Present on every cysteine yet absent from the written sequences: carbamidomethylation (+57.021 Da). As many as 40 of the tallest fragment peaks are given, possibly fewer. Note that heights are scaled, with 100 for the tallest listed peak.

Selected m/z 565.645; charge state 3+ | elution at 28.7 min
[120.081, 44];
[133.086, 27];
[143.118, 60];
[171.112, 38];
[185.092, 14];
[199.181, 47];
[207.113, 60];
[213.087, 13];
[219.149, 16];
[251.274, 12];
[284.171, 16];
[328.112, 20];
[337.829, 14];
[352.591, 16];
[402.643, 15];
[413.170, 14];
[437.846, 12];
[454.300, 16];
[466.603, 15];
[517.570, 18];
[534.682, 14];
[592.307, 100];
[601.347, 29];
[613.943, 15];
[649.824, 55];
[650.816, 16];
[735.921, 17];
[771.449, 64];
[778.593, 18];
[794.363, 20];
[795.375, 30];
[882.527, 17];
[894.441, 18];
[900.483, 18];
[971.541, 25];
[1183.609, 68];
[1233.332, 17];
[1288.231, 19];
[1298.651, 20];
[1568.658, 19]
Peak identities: 284.171 y2+ +HK; 601.347 y5+ +FGL; 771.449 y7+ +GL; 900.483 y8+ +E; 971.541 y9+ +A; 1183.609 y11+ +PD; 592.307 y11++; 649.824 y12++ +D; 171.112 b2+ +AV; 1298.651 b13+; 143.118 a2+; 185.092 int. DP-CO; 213.087 int. DP; 328.112 int. DPD; 120.081 F immonium
Candidate: AVILDPDAEGLFGLHK (high, 99%)
Modifications: none
Molecular formula: C78H123N19O23
Intensity explained: 54%
Bonds covered: 9 of 15
Protein: Dedicator of cytokinesis protein 7 (DOCK7, Q96N67)
Location: 1195-1210
Taxon: Homo sapiens
Observed mass: 1693.913 Da

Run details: organism=Homo sapiens. Conditions of this sample: run type: fraction series; strain: HEK293; material: cells; fraction: 10. Fragmentation was carried out by HCD.